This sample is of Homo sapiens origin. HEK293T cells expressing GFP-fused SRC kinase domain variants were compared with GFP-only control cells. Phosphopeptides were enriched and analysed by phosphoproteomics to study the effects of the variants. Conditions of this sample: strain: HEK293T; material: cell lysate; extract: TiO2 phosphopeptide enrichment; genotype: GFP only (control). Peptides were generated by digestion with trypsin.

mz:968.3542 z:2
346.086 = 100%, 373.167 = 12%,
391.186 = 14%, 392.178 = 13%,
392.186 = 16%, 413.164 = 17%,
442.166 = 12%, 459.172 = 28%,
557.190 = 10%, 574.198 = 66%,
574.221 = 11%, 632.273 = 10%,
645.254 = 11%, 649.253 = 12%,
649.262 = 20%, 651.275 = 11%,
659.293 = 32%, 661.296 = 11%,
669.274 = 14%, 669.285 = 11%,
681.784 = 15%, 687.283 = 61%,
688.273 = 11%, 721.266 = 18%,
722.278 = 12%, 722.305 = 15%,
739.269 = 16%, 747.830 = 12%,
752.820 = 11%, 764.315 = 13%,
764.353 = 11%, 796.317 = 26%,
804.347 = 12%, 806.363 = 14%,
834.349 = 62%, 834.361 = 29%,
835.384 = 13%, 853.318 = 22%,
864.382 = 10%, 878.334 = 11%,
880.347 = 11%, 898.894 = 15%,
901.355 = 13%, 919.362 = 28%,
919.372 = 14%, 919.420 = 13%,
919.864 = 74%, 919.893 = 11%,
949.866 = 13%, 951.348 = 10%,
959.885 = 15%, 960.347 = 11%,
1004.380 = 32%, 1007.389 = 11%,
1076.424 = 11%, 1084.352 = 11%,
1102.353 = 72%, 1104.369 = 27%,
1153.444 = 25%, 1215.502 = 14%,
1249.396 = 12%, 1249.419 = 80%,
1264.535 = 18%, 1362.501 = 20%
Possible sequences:
  DDDIDLFGS(ph)DNEEEDK [0.99]
Modifications: phosphorylation on S9
Calculated mass: 1934.6943 Da
Error: -0.2 ppm
Backbone bonds with an ion: 9 of 15
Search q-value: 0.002
Protein: Elongation factor 1-delta (EEF1D, P29692)
Specificity: one end was not made by the enzyme
Fragment ions: 346.09 b3, 373.17 y3-H2O, 391.19 y3, 459.17 b4, 574.20 b5, 649.26 y5, 669.27 b6-H2O, 687.28 b6, 739.27 y12^2, 804.35 y14-H3PO4^2, 834.35 b7, 853.32 y14^2, 878.33 y7, 919.36 p-H3PO4^2, 1004.38 y9-H3PO4, 1084.35 y9-H2O, 1102.35 y9, 1249.42 y10, 1264.54 y11-H3PO4, 1362.50 y11